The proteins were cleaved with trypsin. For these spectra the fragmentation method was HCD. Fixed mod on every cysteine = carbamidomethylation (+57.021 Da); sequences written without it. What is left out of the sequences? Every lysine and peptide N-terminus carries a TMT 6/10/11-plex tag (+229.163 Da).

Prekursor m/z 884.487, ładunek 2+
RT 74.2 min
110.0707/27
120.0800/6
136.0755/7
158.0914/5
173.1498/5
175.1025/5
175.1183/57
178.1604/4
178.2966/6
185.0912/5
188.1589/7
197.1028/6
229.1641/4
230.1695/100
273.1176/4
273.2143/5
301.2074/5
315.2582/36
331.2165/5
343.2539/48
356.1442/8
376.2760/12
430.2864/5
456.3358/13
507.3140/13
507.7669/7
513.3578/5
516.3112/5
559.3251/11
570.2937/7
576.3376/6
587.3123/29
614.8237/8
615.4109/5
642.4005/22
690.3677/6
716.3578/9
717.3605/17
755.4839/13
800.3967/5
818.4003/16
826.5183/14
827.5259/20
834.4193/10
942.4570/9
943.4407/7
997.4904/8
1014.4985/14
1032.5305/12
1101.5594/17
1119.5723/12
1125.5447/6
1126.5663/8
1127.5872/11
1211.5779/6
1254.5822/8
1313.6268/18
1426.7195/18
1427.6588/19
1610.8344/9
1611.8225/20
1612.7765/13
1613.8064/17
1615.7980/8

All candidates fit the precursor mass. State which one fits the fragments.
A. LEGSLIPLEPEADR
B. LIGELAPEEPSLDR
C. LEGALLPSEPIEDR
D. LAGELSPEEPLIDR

B fits best.

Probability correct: 99%
Identified fragments:
- 230.1695: whole tag
- 175.1183: y1
- 343.2539: b1
- 315.2582: a1
- 587.3123: y5
- 642.4005: b4
- 826.5183: b6
- 755.4839: b5
- 456.3358: b2
- 716.3578: y6
- 942.4570: y8
- 1126.5663: y10
- 356.1442: int(PEE)
- 570.2937: y5-NH3
- 513.3578: b3
- 158.0914: y1-NH3
- 273.1176: y2-NH3